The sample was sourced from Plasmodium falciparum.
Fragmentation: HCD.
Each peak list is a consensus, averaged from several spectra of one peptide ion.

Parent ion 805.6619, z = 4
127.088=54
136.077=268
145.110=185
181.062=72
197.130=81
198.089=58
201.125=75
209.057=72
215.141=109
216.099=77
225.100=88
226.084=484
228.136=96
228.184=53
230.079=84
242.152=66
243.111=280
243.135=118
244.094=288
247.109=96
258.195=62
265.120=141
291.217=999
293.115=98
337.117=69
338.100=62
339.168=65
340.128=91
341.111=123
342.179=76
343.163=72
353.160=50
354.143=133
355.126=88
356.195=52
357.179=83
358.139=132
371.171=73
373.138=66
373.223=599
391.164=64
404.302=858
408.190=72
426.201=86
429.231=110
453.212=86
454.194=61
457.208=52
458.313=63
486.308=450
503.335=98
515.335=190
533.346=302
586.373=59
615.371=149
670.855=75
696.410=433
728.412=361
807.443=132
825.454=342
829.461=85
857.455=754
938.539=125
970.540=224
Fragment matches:
291.217,y1
404.302,y2
533.346,y3
696.410,y4
825.454,y5
938.539,y6
258.195,b1
373.223,b2
486.308,b3
728.412,b5
857.455,b6
970.540,b7
515.335,y3-H2O
807.443,y5-H2O
458.313,a3
829.461,a6
215.141,int. EI-CO
216.099,int. NE-CO
226.084,int. NE-H2O
228.136,int. QV
230.079,int. ND
242.152,int. IQ
243.111,int. QN
243.135,int. EI
244.094,int. NE
265.120,int. EY-CO
293.115,int. EY
342.179,int. NQV
343.163,int. NDI
355.126,int. ENE-H2O
356.195,int. IQN
357.179,int. DIQ
358.139,int. QND
371.171,int. QNQ
373.138,int. ENE
457.208,int. VQND
136.077,immonium Y
145.110,cleaved tag
First choice: (+144.10)-IDIQNEIQNQVQNDIENEIEYELK(+144.10) (0.99)
Theoretical neutral mass: 3218.6187 Da
Explained intensity: 81%
Backbone bonds with an ion: 12 of 23
Residues whose order the peaks leave open: Q4-N5, Q8-E18